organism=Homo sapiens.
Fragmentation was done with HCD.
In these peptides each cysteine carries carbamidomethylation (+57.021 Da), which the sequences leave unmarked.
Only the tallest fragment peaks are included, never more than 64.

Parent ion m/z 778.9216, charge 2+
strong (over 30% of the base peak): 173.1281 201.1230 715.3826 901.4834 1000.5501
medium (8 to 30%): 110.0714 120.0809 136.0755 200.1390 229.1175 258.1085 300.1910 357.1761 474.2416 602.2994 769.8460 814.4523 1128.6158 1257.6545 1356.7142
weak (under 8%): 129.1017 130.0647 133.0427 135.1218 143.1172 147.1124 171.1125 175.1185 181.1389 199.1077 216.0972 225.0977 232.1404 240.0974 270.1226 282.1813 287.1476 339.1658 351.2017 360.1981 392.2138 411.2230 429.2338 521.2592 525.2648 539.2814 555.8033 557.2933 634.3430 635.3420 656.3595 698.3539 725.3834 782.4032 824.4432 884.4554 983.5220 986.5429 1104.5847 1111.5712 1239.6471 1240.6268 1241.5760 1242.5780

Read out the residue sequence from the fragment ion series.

The precursor ion at m/z 778.9216 carries charge 2+, so its neutral mass is 1555.829 Da.

y series, C-terminal end first, starting from the mass of water plus a proton (19.018):
y1 175.1185: +156.1007 = R
y2 232.1404: +57.0219 = G
y3 360.1981: +128.0577 = Q
y4 474.2416: +114.0435 = N
y5 602.2994: +128.0578 = Q
y6 715.3826: +113.0832 = L/I
y7 814.4523: +99.0697 = V
y8 901.4834: +87.0311 = S
y9 1000.5501: +99.0667 = V
y10 1128.6158: +128.0657 = Q
y11 1257.6545: +129.0387 = E
y12 1356.7142: +99.0597 = V
How far from the last y ion to MH+? 200.12 = a gap that could be L/I + S, or T + V

From the N-terminus, the b series, with one proton (1.007) as its origin:
b2 201.1230: +200.1157 = a gap that could be L/I + S, or T + V
b3 300.1910: +99.0680 = V
b4 429.2338: +129.0428 = E
b5 557.2933: +128.0595 = Q
b6 656.3595: +99.0662 = V

Putting the steps together: <200.1157>VEQVSVLQNQGR. This is not a full sequence. Each L may be isoleucine.

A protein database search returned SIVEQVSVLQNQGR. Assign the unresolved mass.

SI weighs 200.116, for the gap of 200.1157.
Calculated mass 1555.832 Da; observed 1555.829 Da.

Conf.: 0.99
Identified fragments: a2 173.1281; y1 175.1185; b2 201.1230; internal-VE 229.1175; y2 232.1404; internal-EQ-18 240.0974; internal-EQ 258.1085; b3-18 282.1813; b3 300.1910; internal-VEQ-18 339.1658; internal-VEQ 357.1761; y3 360.1981; b4-18 411.2230; b4 429.2338; y4 474.2416; b5-18 539.2814; y10-18^2+ 555.8033; b5 557.2933; y5 602.2994; b6 656.3595; y6-17 698.3539; y6 715.3826; b7-18 725.3834; y7 814.4523; b8-18 824.4432; y8-17 884.4554; y8 901.4834; y9-17 983.5220; y9 1000.5501; y10 1128.6158; y11-18 1239.6471; y11-17 1240.6268; y11 1257.6545; y12 1356.7142